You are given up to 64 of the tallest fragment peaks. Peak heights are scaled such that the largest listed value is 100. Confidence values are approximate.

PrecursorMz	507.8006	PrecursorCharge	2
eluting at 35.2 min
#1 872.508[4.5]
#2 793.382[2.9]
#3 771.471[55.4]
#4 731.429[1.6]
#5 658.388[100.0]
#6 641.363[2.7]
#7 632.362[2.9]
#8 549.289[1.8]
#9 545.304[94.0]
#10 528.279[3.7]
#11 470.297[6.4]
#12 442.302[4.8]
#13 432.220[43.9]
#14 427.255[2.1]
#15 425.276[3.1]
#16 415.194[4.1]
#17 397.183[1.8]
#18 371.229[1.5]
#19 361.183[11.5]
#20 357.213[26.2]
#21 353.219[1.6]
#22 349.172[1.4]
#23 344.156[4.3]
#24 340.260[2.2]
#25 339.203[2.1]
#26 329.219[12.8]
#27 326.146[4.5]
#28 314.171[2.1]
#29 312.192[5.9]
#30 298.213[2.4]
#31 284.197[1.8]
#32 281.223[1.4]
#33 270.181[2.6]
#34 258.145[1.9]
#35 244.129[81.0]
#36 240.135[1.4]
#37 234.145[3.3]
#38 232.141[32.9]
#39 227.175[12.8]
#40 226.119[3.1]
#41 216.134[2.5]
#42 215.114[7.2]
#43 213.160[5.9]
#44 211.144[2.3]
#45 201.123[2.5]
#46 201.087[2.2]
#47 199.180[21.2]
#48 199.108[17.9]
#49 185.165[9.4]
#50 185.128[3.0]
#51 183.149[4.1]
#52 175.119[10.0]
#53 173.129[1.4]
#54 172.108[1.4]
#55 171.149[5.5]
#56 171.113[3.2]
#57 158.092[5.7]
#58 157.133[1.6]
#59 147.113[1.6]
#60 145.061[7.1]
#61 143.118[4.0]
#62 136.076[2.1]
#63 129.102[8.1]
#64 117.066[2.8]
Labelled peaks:
ion	m/z
y6	658.388
y5	545.304
b3	244.129
y7	771.471
y4	432.220
y2	232.141
b4	357.213
int. II-CO	199.180
int. II	227.175
a4	329.219
y3	361.183
y1	175.119
int. VI-CO	185.165
y2-NH3	215.114
b2	145.061
b5	470.297
int. VI	213.160
y1-NH3	158.092
a5	442.302
y3-NH3	344.156
y4-NH3	415.194
y5-NH3	528.279
b3-H2O	226.119
int. LA	185.128
a2	117.066
y6-NH3	641.363
int. GVI	270.181
a3	216.134
int. ILA	298.213
int. AE	201.087
int. IIL	340.260
b4-H2O	339.203
int. LAE	314.171
int. ILAE	427.255
int. LA-CO	157.133
Call: SGVIILAEGR (confident)
Monoisotopic mass: 1013.5869 Da; Cleavages seen: 8 of 9; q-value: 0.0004; Protein match: Adenosylhomocysteinase (BVRB_3g065500, A0A0J8CM32); Taxon: Beta vulgaris; Precursor neutral mass: 1013.587 Da; Order not shown by the fragments: S1-G2

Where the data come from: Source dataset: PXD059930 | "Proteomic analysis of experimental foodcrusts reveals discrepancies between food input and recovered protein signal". Salmon, beef fat and beetroot were mixed in 20% steps (21 mixtures), cooked repeatedly in ceramic vessels and the charred foodcrust was sampled after the 1st, 5th and 9th cooking and after 52 days of burial. Proteomics tested how well the recovered proteins reflect the food input. This deposit holds a few food reference runs and a foodcrust run. The digesting enzyme was trypsin. Spectra were recorded on Orbitrap Fusion using HCD fragmentation.